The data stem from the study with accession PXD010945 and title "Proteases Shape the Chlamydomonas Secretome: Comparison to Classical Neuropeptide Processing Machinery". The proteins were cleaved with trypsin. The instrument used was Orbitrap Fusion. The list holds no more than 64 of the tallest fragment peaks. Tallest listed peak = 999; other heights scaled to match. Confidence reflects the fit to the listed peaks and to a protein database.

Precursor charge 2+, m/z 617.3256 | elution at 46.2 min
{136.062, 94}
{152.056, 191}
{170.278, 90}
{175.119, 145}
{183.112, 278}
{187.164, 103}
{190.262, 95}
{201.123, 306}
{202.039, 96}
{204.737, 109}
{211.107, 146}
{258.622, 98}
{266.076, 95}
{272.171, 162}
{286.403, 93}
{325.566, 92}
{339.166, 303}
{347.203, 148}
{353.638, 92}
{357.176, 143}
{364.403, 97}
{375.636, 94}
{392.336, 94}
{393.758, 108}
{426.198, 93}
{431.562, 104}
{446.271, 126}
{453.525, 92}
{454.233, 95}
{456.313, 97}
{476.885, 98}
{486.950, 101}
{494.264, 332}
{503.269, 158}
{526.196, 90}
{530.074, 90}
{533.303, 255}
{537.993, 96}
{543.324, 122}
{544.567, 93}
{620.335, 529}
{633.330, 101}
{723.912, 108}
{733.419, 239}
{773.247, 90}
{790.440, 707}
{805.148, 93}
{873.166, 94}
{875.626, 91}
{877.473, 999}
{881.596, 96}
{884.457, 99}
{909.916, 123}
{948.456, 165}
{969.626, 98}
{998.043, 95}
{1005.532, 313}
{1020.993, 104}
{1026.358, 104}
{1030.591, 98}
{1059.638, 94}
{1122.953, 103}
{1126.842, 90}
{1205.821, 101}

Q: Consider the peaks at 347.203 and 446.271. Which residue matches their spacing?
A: The step is 99.068; valine (V) has residue mass 99.068 and matches it.

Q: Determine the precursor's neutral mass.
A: Evaluating 2 × (m/z − 1.00728) gives 1232.637 Da.

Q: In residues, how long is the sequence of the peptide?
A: Residue count: 12.

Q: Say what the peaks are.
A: {"y1": 175.119, "y3": 347.203, "y4": 446.271, "y5": 533.303, "y6": 620.335, "y7": 733.419, "y8": 790.440, "y9": 877.473, "y10": 1005.532, "y10^2+": 503.269, "b3": 357.176, "y10-H2O^2+": 494.264, "b2-H2O": 211.107, "b3-H2O": 339.166, "b4-H2O": 426.198, "a2": 201.123}

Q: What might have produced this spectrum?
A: EVQSGLSSVTAR
Assignment confidence: high

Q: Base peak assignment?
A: The ion observed at m/z 877.473 is y9. It represents the last 9 residues (SGLSSVTAR), charge 1+.